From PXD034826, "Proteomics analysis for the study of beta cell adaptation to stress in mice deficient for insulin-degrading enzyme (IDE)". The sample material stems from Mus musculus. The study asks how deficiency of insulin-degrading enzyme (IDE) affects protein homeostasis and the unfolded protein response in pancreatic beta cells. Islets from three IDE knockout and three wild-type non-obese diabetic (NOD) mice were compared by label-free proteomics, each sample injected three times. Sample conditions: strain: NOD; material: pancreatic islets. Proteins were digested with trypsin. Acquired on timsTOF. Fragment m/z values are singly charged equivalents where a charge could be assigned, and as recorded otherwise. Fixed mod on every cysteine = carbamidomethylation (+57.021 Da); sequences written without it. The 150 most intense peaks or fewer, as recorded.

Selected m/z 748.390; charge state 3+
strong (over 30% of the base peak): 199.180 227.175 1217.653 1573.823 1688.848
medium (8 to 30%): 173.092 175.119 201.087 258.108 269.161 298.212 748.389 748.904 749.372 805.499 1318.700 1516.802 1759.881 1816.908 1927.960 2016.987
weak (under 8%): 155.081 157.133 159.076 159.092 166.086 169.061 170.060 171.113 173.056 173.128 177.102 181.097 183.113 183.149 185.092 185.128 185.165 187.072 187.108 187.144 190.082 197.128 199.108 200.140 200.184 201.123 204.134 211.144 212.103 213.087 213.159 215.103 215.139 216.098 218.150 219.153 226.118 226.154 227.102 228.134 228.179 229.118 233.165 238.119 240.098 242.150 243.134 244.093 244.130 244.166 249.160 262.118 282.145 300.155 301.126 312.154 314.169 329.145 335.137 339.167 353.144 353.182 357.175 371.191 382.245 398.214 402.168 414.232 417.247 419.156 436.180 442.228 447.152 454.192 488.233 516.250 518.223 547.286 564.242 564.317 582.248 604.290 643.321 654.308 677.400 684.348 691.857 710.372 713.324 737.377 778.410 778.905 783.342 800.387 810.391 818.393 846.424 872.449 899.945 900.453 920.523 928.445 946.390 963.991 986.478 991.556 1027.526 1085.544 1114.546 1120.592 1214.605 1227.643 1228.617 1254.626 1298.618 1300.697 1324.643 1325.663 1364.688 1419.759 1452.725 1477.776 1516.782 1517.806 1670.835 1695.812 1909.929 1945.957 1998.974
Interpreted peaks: 1217.65 y10, 199.18 a2, 1573.82 y14, 227.18 b2, 1688.85 y15, 1516.80 y13, 748.39 parent+++, 2016.99 y19, 1816.91 y17, 1318.70 y11, 1927.96 y18-H2O, 201.09 int. AE, 258.11 int. AEG, 298.21 b3, 805.50 y6, 1759.88 y16, 175.12 y1, 173.09 int. AE-CO, 564.32 y4, 991.56 y8, 227.10 int. PE, 215.14 int. LE-CO, 200.18 a2 13C, 1670.84 y15-H2O, 677.40 y5, 243.13 int. LE, 1945.96 y18, 329.15 int. AEGA, 282.15 int. PTT-H2O, 171.11 int. PT-CO, 1998.97 y19-H2O, 920.52 y7, 199.11 int. PT, 181.10 int. PT-H2O, 185.13 int. IA, 157.13 int. IA-CO, 187.07 int. EG, 228.18 b2 13C, 300.16 int. PTT, 155.08 int. GP, 1120.59 y9, 314.17 int. IAE, 173.06 int. N[+0.9840]G, 159.08 int. EG-CO, 900.45 y17-NH3++, 1517.81 y13 13C, 371.19 int. IAEG, 1419.76 y12, 417.25 y3, 244.09 int. GAN[+0.9840], 357.18 int. GPTT, 710.37 y12++, 1300.70 y11-H2O, 240.10 int. AEG-H2O, 899.95 y17-H2O++, 547.29 y4-NH3, 778.41 y14-H2O++, 169.06 int. EG-H2O, 778.91 y14-H2O++ 13C, 244.13 int. DK
Putative peptide: IIAEGAN[+0.9840]GPTTPEADKIFLER - very likely, 95%
Mods: deamidation on N7; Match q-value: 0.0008; Source protein: Glutamate dehydrogenase 1, mitochondrial (Glud1, P26443); Taxon: Mus musculus; Precursor neutral mass: 2242.148 Da